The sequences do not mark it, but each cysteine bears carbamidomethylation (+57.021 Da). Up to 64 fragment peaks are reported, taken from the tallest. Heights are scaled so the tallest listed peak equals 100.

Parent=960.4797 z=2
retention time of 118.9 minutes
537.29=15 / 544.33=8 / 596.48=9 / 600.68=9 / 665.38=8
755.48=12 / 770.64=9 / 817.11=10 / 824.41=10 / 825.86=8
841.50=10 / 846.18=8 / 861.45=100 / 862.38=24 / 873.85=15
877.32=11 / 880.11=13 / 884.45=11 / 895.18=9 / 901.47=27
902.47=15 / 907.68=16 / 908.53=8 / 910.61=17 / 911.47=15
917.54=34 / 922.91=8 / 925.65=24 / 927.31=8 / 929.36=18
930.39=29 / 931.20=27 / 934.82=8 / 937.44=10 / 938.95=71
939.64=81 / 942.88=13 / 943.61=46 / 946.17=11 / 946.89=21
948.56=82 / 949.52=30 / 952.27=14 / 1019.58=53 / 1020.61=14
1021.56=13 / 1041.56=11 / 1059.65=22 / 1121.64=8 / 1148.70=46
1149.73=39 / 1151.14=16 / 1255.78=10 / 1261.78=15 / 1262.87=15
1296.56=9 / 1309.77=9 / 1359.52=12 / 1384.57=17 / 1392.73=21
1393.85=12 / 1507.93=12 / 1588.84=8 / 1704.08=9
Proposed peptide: (+43.01)-GKALDMLEASPVQGFDAK (0.55); GK(+43.01)ALDMLEASPVQGFDAK (0.20)
Fragment matches, assuming the first:
537.29,y5
665.38,y6
861.45,y8
948.56,y9
1019.58,y10
1148.70,y11
1261.78,y12
1392.73,y13
910.61,y17^2
901.47,b8
1059.65,b10
1255.78,b12
755.48,b7-NH3
884.45,b8-NH3
1041.56,b10-H2O
862.38,y8 M+1
902.47,b8 M+1
949.52,y9 M+1
1020.61,y10 M+1
1149.73,y11 M+1
1393.85,y13 M+1

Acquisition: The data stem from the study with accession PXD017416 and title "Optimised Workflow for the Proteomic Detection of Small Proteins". The sample was obtained from Bacillus subtilis subsp. subtilis str. 168. Proteolysis: trypsin. The experiment used CID for fragmentation. Fragment masses are of low resolution, good to about 0.5 m/z.